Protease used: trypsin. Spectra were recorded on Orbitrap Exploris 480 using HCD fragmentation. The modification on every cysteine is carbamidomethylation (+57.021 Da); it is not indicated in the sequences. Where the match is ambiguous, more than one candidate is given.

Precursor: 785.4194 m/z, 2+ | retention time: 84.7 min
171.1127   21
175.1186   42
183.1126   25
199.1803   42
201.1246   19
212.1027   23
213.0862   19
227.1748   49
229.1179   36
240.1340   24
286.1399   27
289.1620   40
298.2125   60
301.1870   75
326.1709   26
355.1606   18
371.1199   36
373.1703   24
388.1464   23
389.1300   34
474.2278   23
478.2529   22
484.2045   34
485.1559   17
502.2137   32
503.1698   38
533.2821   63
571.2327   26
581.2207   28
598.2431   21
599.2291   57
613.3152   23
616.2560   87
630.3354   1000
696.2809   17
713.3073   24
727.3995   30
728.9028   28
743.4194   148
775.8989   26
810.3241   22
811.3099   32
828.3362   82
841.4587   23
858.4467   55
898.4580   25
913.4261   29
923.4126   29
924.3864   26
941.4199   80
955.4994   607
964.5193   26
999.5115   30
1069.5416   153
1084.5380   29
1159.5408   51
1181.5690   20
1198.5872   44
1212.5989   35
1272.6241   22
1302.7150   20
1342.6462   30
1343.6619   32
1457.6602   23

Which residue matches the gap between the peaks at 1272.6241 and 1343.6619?
That is a gap of 71.0378, so it matches alanine (A) (residue mass 71.0371).

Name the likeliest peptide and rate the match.
ILALCTGNPESLPGK
Certainty: very high, 99%

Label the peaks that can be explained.
301.1870 is y3+, 727.3995 is y7+, 898.4580 is y9+, 999.5115 is y10+, 1159.5408 is y11+, 1272.6241 is y12+, 1343.6619 is y13+, 227.1748 is b2+, 298.2125 is b3+, 1069.5416 is b10+, 613.3152 is y6-NH3+, 199.1803 is a2+, 183.1126 is internal SL-H2O, 201.1246 is internal SL, 212.1027 is internal NP
Further peaks fit a co-eluting peptide: IDGSENPDIPPFGGR, charge 2, m/z 785.88; its peaks: 175.1186 is y1+, 229.1179 is b2+, 286.1399 is b3+, 289.1620 is y3+, 373.1703 is b4+, 502.2137 is b5+, 533.2821 is y5+, 616.2560 is b6+, 630.3354 is y6+, 713.3073 is b7+, 743.4194 is y7+, 828.3362 is b8+, 858.4467 is y8+, 941.4199 is b9+, 955.4994 is y9+, 1198.5872 is y11+, 1342.6462 is y13+, 1457.6602 is y14+